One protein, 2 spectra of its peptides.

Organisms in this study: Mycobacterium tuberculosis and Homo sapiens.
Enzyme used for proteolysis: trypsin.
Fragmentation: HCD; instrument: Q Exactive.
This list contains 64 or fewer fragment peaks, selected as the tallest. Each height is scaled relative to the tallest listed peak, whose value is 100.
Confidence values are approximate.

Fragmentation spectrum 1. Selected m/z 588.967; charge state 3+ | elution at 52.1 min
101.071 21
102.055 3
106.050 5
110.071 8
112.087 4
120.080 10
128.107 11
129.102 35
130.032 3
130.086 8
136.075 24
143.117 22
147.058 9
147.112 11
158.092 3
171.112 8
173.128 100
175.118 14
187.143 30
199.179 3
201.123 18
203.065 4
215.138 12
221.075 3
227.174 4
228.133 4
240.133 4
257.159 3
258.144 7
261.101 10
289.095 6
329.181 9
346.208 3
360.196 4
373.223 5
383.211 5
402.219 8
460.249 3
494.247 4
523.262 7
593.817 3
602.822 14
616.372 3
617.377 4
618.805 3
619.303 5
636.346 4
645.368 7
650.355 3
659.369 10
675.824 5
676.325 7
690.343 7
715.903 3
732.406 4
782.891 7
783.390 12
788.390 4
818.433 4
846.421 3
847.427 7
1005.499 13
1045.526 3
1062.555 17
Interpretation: TVTINC[Propionamide]PFKTENAQK
Probability correct: 90%
Fragment ions: imm. Q (101.071), imm. E (102.055), imm. F (120.080), y1-H2O (129.102), y1-NH3 (130.086), y1 (147.112), a2 (173.128), b2 (201.123), y2-H2O (257.159), y2-NH3 (258.144), y3-NH3 (329.181), y3 (346.208), internal-PFK (373.223), y4 (460.249), y9-NH3++ (523.262), y10++ (618.805), y10++ iso1 (619.303), y11++ (675.824), y11++ iso1 (676.325), y6 (690.343), y13++ (782.891), y13++ iso1 (783.390), y7 (818.433), y9-NH3 (1045.526), y9 (1062.555)

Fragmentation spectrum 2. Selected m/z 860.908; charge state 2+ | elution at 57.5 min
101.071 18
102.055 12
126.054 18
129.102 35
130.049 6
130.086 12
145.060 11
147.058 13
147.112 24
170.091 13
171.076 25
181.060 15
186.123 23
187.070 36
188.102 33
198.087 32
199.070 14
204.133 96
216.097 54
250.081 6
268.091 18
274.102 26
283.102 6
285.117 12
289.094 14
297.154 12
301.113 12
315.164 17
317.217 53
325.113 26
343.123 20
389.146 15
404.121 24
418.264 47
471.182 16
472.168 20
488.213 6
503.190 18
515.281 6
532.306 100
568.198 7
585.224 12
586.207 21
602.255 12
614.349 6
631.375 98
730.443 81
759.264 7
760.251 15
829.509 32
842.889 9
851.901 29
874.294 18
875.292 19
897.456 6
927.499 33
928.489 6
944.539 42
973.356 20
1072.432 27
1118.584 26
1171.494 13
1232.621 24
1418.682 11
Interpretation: QSSGENC[Propionamide]DVVVNTLGK
Probability correct: 90%
Fragment ions: a1 (101.071), imm. E (102.055), y1-H2O (129.102), y1-NH3 (130.086), internal-SG (145.060), y1 (147.112), y2-H2O (186.123), internal-GE (187.070), a2 (188.102), b2-H2O (198.087), b2-NH3 (199.070), y2 (204.133), b2 (216.097), internal-SGE (274.102), internal-GEN-H2O (283.102), b3-H2O (285.117), internal-NC[Propionamide] (289.094), internal-VNT-H2O (297.154), internal-GEN (301.113), internal-VNT (315.164), y3 (317.217), b4-NH3 (343.123), internal-C[Propionamide]DV (389.146), internal-NC[Propionamide]D (404.121), y4 (418.264), b5-H2O (471.182), b5-NH3 (472.168), internal-C[Propionamide]DVV (488.213), internal-NC[Propionamide]DV (503.190), y5-NH3 (515.281), y5 (532.306), b6-H2O (585.224), b6-NH3 (586.207), y6-NH3 (614.349), y6 (631.375), y7 (730.443), b7-H2O (759.264), b7-NH3 (760.251), y8 (829.509), p-H2O++ (851.901), b8-H2O (874.294), b8-H2O iso1 (875.292), y9 (944.539), b9-H2O (973.356), b10-H2O (1072.432), y10 (1118.584), b11-H2O (1171.494), y11 (1232.621), y13 (1418.682)

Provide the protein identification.
Polymeric immunoglobulin receptor (PIGR, P01833, Homo sapiens).

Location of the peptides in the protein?
TVTINCPFKTENAQK (147-161), QSSGENCDVVVNTLGK (273-288).

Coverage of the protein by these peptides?
31 of 764 residues covered (4%).